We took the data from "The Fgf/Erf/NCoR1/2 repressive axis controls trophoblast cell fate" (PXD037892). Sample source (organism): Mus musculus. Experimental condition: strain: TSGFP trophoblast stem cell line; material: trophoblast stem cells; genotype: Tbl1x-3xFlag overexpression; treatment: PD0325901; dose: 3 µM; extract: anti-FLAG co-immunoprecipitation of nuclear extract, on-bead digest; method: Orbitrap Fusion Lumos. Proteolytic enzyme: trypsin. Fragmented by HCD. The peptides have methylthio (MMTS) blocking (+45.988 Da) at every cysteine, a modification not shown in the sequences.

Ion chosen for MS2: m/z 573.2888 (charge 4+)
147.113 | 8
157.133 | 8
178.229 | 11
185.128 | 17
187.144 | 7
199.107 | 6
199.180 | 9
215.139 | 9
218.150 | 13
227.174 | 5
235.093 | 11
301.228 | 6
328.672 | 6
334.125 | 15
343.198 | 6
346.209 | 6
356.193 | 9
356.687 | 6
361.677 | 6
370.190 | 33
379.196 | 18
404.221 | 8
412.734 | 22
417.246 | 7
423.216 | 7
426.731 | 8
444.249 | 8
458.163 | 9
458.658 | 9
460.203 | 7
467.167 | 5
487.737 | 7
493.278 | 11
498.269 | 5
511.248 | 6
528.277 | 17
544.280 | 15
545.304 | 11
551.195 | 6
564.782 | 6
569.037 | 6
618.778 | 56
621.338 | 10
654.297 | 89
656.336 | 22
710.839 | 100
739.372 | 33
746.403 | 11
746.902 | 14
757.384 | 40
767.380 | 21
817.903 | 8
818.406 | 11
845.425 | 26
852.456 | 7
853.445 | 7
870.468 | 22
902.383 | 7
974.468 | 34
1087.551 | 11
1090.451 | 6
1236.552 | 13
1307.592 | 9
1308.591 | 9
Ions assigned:
* 147.113 = y1
* 218.150 = y2
* 346.209 = y3
* 493.278 = y4
* 621.338 = y5
* 845.425 = y7
* 423.216 = y7++
* 974.468 = y8
* 487.737 = y8++
* 1087.551 = y9
* 544.280 = y9++
* 1236.552 = y10
* 618.778 = y10++
* 1307.592 = y11
* 654.297 = y11++
* 710.839 = y12++
* 767.380 = y13++
* 817.903 = y14++
* 343.198 = b3
* 528.277 = b5
* 656.336 = b6
* 328.672 = b6++
* 757.384 = b7
* 379.196 = b7++
* 870.468 = b8
* 511.248 = b5-NH3
* 739.372 = b7-H2O
* 370.190 = b7-H2O++
* 852.456 = b8-H2O
* 853.445 = b8-NH3
* 426.731 = b8-H2O++
* 569.037 = precursor-NH3++++
* 157.133 = internal IA-CO
* 185.128 = internal IA
* 187.144 = internal TI-CO
* 199.180 = internal II-CO
* 215.139 = internal TI
* 227.174 = internal II
* 334.125 = internal IAC
* 818.406 = y14++ isotope
* 1308.591 = y11 isotope
ID: KVDGQQTIIACIESHQFQAK (firm, 99%)
Elemental formula: C98H160N28O31S2
Theoretical neutral mass: 2289.1246 Da
Precursor mass error: +0.7 ppm
Intensity explained: 80%
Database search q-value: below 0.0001
Protein match: F-actin-capping protein subunit alpha-2 (Capza2, P47754)
Order not shown by the fragments: K1-D3, G4-Q5, S14-H15